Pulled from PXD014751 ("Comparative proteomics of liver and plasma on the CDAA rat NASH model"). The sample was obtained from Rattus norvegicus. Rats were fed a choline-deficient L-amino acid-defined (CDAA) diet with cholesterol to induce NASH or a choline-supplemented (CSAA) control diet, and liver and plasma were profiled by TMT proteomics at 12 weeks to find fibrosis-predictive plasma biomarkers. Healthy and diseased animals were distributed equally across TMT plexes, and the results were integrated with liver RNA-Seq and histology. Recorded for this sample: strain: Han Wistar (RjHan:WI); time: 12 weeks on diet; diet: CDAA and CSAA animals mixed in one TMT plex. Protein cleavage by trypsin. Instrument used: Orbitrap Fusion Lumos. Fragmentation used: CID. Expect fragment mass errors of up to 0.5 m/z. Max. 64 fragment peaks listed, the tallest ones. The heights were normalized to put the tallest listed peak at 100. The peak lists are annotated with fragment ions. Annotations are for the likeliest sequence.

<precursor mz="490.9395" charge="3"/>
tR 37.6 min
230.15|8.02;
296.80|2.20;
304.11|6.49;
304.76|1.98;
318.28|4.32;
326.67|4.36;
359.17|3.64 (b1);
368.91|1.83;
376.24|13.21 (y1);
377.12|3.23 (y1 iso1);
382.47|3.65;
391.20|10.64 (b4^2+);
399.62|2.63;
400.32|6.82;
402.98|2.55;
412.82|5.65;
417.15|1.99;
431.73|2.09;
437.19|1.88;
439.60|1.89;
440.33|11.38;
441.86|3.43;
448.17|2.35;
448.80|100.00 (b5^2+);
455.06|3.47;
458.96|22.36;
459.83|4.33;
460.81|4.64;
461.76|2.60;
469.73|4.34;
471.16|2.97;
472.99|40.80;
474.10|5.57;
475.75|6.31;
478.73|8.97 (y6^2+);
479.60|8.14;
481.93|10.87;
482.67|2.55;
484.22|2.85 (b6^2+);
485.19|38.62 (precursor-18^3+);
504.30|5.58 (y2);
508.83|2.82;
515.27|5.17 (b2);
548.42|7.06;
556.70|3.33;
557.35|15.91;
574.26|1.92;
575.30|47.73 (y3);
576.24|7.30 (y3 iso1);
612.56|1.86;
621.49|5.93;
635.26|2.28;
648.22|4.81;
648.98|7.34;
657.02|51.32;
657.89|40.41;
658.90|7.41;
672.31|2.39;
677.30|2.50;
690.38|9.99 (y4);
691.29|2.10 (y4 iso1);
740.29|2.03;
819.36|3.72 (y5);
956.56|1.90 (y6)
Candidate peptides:
* (tmt)-ERHEDAQK(tmt) 99%
Modifications: a TMT 6/10/11-plex tag on the N-terminus and a TMT 6/10/11-plex tag on K8
Elemental formula: C56[13C]8H105N17[15N]2O20
Monoisotopic mass: 1469.7992 Da
Precursor error: -1.7 ppm
Intensity explained: 43%
Bonds covered: 7 of 7
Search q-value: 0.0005
Measured neutral mass: 1469.797 Da
Termini: one end was not made by the enzyme
Order not fixed by the main ion series: none